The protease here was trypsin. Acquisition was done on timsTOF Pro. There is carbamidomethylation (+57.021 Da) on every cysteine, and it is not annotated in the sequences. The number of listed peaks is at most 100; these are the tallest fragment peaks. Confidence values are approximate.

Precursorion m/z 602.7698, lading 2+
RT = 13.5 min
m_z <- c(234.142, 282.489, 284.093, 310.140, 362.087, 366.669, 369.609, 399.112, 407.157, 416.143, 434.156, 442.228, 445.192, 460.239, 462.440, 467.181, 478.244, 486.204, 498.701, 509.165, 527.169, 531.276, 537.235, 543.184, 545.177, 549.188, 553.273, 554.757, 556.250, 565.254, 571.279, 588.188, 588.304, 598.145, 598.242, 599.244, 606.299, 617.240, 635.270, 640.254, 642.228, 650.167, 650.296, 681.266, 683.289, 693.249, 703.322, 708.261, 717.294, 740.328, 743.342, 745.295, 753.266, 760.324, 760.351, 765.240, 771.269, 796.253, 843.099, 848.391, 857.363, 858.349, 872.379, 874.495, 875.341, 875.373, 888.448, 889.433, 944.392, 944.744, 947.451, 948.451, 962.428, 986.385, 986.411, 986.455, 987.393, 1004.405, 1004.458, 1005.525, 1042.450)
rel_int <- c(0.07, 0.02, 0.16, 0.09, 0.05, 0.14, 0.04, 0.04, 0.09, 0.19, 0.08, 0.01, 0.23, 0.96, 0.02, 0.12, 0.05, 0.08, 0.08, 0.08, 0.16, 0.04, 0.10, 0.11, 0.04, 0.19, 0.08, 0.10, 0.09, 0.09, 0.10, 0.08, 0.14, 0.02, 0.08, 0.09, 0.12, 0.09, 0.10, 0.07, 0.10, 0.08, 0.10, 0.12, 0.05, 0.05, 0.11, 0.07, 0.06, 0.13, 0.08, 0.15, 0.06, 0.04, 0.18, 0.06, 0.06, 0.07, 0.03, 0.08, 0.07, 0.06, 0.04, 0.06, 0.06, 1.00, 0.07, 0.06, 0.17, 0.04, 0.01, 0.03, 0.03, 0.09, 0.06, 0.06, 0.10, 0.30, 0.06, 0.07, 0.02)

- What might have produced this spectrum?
  1) SLEDGDQPESK | 0.99

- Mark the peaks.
  234.142 -> y2, 416.143 -> int. DGDQ, 442.228 -> y4-H2O, 445.192 -> b4, 460.239 -> y4, 571.279 -> y5-NH3, 588.304 -> y5, 617.240 -> b6, 703.322 -> y6, 745.295 -> b7, 760.351 -> y7, 857.363 -> y8-H2O, 858.349 -> y8-NH3, 875.373 -> y8, 986.411 -> y9-H2O, 987.393 -> y9-NH3, 1004.405 -> y9

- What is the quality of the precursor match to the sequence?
  theoretical_mz=602.7700; error=-0.4 ppm.

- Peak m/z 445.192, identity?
  m/z: 445.192 | Ion: b4 | Description: the first 4 residues (SLED), charge 1+

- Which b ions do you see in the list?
  b4, b6 and b7.